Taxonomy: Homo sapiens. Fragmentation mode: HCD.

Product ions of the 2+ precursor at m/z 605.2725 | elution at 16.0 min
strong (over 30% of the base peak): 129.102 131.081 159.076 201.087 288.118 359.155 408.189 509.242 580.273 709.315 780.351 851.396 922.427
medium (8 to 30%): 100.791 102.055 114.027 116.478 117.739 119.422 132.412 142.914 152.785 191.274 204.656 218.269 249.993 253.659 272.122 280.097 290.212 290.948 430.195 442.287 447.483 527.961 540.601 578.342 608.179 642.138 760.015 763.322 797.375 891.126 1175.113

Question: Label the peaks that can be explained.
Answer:
- 280.097: y2 +NM[Oxidation]
- 408.189: y3 +K
- 509.242: y4 +T
- 580.273: y5 +A
- 709.315: y6 +E
- 780.351: y7 +A
- 851.396: y8 +A
- 922.427: y9 +A
- 159.076: b2 +SA
- 288.118: b3 +E
- 359.155: b4 +A
- 430.195: b5 +A
- 763.322: y7-NH3
- 131.081: a2
- 201.087: int AE
- 272.122: int AEA
- 102.055: immonium E

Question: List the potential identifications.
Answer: SAEAAAEATKNM[Oxidation]
Estimated probability: 99%
Lower-ranked matches: none found

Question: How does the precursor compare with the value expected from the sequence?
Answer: With a calculated m/z of 605.2744, the error comes to -3.2 ppm.

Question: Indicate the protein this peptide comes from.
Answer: Triokinase/FMN cyclase (TKFC, Q3LXA3), residues 526 to 537.